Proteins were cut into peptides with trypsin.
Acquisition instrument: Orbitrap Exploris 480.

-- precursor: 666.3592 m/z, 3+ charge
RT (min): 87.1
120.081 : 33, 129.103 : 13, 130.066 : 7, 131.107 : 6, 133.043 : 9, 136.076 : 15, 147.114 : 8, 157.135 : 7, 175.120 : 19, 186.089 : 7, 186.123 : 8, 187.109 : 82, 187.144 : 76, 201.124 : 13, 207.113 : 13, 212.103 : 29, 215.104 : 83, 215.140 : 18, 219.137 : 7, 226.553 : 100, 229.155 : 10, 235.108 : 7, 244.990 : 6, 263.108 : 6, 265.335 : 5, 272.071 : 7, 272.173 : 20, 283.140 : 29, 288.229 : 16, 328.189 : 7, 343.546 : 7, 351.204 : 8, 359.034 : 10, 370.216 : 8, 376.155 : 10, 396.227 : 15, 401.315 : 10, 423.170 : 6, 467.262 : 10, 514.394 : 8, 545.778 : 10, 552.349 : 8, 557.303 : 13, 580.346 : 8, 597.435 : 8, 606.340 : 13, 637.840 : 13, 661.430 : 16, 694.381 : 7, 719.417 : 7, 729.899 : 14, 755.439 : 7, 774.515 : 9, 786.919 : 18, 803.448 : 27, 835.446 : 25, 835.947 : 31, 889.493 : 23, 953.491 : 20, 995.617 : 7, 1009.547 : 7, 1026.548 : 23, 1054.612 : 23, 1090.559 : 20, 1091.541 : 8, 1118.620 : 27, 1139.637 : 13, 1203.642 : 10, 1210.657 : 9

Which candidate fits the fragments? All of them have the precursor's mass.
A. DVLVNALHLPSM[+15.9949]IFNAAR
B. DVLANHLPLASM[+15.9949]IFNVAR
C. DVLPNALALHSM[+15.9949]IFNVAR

Choice C, DVLPNALALHSM[+15.9949]IFNVAR. Matching the b and y ions to the spectrum gives 4 for A, 7 for B and 14 for C.

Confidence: very strong
Peak assignments:
120.081 imm. F
175.120 y(1)
187.109 a(2)
215.104 b(2)
283.140 internal PNA
328.189 b(3)
396.227 internal LPNA
467.262 internal PNALA
545.778 y(9)++
557.303 b(11)-H2O++
580.346 internal PNALAL
606.340 y(5)
637.840 y(11)++
694.381 y(12)++
719.417 y(6)
729.899 y(13)++
786.919 y(14)++
803.448 y(15)-CH4SO++
835.446 y(15)++
835.947 y(15)++ 13C
889.493 y(8)-CH4SO
953.491 y(8)
1026.548 y(9)-CH4SO
1090.559 y(9)
1139.637 y(10)-CH4SO
1203.642 y(10)